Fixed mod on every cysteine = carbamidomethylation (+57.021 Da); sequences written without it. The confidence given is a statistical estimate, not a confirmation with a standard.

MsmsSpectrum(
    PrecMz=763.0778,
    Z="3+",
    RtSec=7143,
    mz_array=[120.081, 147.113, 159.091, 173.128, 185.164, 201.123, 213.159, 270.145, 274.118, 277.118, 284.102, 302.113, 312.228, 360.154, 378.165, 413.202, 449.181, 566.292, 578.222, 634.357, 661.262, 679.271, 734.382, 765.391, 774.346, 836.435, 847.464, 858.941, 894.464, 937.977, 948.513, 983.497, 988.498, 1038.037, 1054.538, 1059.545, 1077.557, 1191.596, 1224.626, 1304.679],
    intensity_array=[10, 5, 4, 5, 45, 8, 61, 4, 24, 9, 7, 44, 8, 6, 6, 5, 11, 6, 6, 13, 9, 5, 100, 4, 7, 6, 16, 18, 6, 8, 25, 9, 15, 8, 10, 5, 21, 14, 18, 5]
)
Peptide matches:
- VLVTASPTDVIHAFAMPSFGVK, probability 60%
- VLVTSAPTDVIHAFAMPSFGVK, probability 30%
Another sequence also explains some of the peaks.
Neutral mass: 2286.212 Da
Explained peaks (best match): imm(F) at 120.081, y1 at 147.113, internal-VT-CO at 173.128, a2 at 185.164, internal-VT at 201.123, b2 at 213.159, b3 at 312.228, internal-PTDV at 413.202, y6 at 634.357, y7 at 765.391, y8 at 836.435, y16++ at 858.941, y18++ at 937.977, y9 at 983.497, y19++ at 988.498, y20++ at 1038.037, y10 at 1054.538, y11 at 1191.596, y12 at 1304.679

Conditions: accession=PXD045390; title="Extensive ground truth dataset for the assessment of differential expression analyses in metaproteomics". Digested with trypsin. Instrument: Orbitrap Exploris 480 (fragmentation by HCD).